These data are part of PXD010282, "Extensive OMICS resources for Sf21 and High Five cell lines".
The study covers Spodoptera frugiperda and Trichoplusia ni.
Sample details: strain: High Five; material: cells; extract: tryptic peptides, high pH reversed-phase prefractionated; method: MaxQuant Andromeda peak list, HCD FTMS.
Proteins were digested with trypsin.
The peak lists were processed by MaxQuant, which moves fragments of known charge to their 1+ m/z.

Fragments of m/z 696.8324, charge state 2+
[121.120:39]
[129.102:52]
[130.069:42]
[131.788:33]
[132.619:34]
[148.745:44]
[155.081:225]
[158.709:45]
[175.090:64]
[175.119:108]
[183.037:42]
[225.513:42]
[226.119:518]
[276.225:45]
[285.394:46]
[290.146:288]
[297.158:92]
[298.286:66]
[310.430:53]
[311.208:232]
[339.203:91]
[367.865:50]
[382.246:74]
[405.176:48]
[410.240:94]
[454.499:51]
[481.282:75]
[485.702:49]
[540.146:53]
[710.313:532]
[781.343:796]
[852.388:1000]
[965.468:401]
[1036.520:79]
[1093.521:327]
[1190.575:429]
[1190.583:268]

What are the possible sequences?
MAPGALAAGTFN(+0.98)DR
P(correct): 0.98

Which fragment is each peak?
y(1) +R (175.119), y(2) +D (290.146), y(3) +N(+0.98) (405.176), y(6) +GTF (710.313), y(7) +A (781.343), y(8) +A (852.388), y(9) +L (965.468), y(10) +A (1036.520), y(11) +G (1093.521), y(12) +P (1190.583), a(2) (175.090), int(PG) (155.081), int(APG) (226.119), int(APGA) (297.158), int(PGAL) (339.203), int(PGALA) (410.240)

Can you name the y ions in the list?
y1, y2, y3, y6, y7, y8, y9, y10, y11 and y12.

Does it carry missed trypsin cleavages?
Missed sites: 0.

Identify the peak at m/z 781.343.
That's y(7) at m/z 781.343, in other words the last 7 residues (AGTFNDR), charge 1+.